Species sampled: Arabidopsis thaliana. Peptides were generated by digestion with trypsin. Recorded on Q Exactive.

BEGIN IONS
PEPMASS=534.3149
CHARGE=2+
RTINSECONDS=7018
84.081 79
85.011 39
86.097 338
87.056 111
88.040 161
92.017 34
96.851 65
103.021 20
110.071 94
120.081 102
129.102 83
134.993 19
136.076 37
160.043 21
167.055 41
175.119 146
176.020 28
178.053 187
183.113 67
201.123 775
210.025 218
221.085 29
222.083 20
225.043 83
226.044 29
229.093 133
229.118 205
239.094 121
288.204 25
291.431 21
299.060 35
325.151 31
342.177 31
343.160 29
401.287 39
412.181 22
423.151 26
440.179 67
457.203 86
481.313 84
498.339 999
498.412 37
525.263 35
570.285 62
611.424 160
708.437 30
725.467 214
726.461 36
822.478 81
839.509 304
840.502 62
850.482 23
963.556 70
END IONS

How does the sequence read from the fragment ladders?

The precursor has m/z 534.3149 and charge 2+, which gives a neutral mass of 1066.615 Da.

Reading the y ions from the C-terminus, with water plus a proton (19.018) as the start:
y1 175.119: +156.101 = R
y2 288.204: +113.085 = L/I
y3 401.287: +113.083 = L/I
y4 498.339: +97.052 = P
y5 611.424: +113.085 = L/I
y6 725.467: +114.043 = N
y7 839.509: +114.042 = N
Difference between MH+ and the last y ion: 228.11 = tentatively D + L/I, or E + V, order unknown

b ions: N-terminus first, starting mass one proton (1.007):
b2 229.118: +228.111 = tentatively D + L/I, or E + V, or M + P, order unknown
b3 343.160: +114.042 = N
b4 457.203: +114.043 = N
b5 570.285: +113.082 = L/I

The steps fix <228.111>NNLPLLR, where a mass stands for residues that they leave open. L = Leu or Ile.

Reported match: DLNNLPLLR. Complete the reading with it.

Gap 228.111 -> DL (228.111)
Total: 1066.613 Da calculated, 1066.615 Da from the precursor.

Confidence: firm, 99%
What each peak is: 498.339 (y4), 201.123 (a2), 86.097 (imm(L/I)), 839.509 (y7), 725.467 (y6), 229.118 (b2), 88.040 (a1), 611.424 (y5), 175.119 (y1), 229.093 (int. NN), 87.056 (imm(N)), 457.203 (b4), 481.313 (y4-NH3), 822.478 (y7-NH3), 440.179 (b4-NH3), 570.285 (b5), 401.287 (y3), 325.151 (b3-H2O), 342.177 (int. LNN), 708.437 (y6-NH3), 343.160 (b3), 288.204 (y2)